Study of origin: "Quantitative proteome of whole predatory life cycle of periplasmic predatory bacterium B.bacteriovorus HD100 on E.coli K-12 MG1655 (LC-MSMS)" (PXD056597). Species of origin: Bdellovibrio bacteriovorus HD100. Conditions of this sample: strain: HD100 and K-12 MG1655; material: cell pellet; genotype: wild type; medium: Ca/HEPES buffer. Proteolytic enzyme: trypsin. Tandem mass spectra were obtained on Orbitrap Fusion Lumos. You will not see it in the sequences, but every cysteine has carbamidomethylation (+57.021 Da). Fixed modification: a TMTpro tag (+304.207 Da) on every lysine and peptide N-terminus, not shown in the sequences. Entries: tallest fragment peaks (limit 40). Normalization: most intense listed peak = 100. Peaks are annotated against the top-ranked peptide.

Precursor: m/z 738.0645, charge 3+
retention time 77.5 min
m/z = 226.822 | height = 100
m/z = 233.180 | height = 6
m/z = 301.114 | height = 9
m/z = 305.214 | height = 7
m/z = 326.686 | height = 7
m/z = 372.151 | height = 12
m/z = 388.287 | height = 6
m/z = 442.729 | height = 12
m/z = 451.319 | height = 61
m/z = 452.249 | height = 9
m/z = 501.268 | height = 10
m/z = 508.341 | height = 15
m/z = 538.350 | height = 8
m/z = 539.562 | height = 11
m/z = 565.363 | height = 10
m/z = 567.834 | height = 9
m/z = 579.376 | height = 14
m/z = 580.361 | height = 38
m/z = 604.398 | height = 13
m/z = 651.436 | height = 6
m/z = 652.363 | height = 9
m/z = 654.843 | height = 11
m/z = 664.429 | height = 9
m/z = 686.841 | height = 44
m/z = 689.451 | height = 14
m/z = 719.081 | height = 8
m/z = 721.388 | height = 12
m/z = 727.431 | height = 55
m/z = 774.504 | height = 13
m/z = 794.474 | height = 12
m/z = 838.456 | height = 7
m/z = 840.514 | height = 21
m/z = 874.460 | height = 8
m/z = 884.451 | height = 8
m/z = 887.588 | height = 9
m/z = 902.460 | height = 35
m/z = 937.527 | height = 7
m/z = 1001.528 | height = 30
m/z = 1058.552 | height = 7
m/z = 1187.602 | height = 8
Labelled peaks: 301.114: int GEN, 305.214: cleaved tag, 372.151: int GENA, 451.319: y1, 452.249: b1, 580.361: y2, 652.363: b3, 721.388: b4-H2O, 727.431: y3, 838.456: b5-CH4SO, 840.514: y4, 874.460: a5, 884.451: b5-H2O, 902.460: b5, 937.527: b6-CH4SO, 1001.528: b6, 1058.552: b7, 1187.602: b8
Assignment: M[Oxidation]ISSYVGENALFEK [near certain]
Modifications: oxidation on M1; Precursor mass error: -1.2 ppm; From protein: 3-oxoacid CoA-transferase subunit A (Bd2096, Q6MLB8); Species: Bdellovibrio bacteriovorus; Measured neutral mass: 2211.172 Da; Residues whose order the peaks leave open: I2-S3, S4-Y5, N9-A10